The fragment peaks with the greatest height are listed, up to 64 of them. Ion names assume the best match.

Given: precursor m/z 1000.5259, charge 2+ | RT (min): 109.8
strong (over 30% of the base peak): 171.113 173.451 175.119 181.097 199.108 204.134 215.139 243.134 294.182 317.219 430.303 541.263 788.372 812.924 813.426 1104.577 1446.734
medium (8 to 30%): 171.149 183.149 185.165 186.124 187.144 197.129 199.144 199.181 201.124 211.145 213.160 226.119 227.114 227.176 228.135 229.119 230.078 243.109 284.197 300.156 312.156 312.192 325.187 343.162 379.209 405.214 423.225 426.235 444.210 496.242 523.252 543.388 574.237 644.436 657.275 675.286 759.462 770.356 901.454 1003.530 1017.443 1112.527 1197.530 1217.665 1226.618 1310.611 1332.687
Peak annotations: y2 +GK = 204.134 | y3 +I = 317.219 | y4 +L = 430.303 | y5 +L = 543.388 | y6 +T = 644.436 | y7 +D = 759.462 | y9 +DE = 1003.530 | y10 +T = 1104.577 | y11 +I = 1217.665 | y12 +D = 1332.687 | y13 +N = 1446.734 | b2 +EI = 243.134 | y2-H2O = 186.124 | b4-H2O = 423.225 | a2 = 215.139 | a3 = 312.192 | int(LIG) = 284.197 | int(IND) = 343.162 | int(PTIN) = 426.235 | int(TIND) = 444.210 | int(PTIND) = 541.263
Proposed peptide: EIPTINDITDEDTLLIGK
Conf.: very strong, 99%
Modified residues: none
Error: +0.6 ppm
Bonds covered: 12 of 17
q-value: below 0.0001
Neutral mass: 1999.037 Da

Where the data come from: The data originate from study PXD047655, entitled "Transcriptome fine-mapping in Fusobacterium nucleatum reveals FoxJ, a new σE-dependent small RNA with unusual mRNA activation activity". Sample from Fusobacterium nucleatum subsp. nucleatum ATCC 23726. Recorded for this sample: strain: ATCC 23726; material: cells; genome: NZ_CP028109.1. The digesting enzyme was trypsin. MS instrument: Orbitrap Fusion | fragmentation: HCD.